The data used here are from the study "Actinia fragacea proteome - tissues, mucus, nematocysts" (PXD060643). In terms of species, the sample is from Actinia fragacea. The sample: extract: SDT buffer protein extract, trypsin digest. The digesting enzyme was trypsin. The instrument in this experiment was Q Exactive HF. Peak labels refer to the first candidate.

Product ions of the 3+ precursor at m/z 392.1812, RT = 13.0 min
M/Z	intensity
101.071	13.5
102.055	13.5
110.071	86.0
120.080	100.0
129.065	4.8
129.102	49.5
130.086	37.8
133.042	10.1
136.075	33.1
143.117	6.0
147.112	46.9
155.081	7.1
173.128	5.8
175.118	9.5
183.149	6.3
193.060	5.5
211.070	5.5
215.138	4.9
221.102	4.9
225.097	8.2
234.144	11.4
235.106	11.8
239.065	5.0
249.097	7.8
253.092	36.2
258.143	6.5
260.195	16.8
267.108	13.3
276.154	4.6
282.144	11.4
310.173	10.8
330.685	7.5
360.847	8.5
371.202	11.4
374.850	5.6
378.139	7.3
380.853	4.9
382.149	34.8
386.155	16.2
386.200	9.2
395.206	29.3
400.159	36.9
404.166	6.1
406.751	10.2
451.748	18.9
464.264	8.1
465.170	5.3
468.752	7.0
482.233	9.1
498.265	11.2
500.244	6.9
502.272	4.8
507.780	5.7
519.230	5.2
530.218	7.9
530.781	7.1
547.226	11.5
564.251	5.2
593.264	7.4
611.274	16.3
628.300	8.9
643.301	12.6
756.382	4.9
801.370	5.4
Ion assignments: {"147.11": "y_1 +K", "234.14": "y_2 +S", "371.20": "y_3 +H", "500.24": "y_4 +E", "628.30": "y_5 +Q", "519.23": "y_8++ +DFF", "253.09": "b_2 +HD", "400.16": "b_3 +F", "547.23": "b_4 +F", "129.10": "y_1-H2O", "130.09": "y_1-NH3", "482.23": "y_4-H2O", "611.27": "y_5-NH3", "382.15": "b_3-H2O", "225.10": "a_2", "249.10": "int EH-H2O", "267.11": "int EH", "101.07": "imm Q", "102.06": "imm E", "110.07": "imm H", "120.08": "imm F"}
Candidates:
1) HDFFQEHSK - 0.99
Modifications: none | Theoretical neutral mass: 1173.5203 Da | Precursor error: +1.2 ppm | Intensity explained: 59% | Bond coverage: 8 of 8 | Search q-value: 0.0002 | From protein: mRNA (guanine-N(7))-methyltransferase (LOC116289651, A0A6P8HIP5) | Location: 329-337 | Observed mass: 1173.522 Da | Peptide ends: one end was not made by the enzyme | Order not fixed by the main ion series: none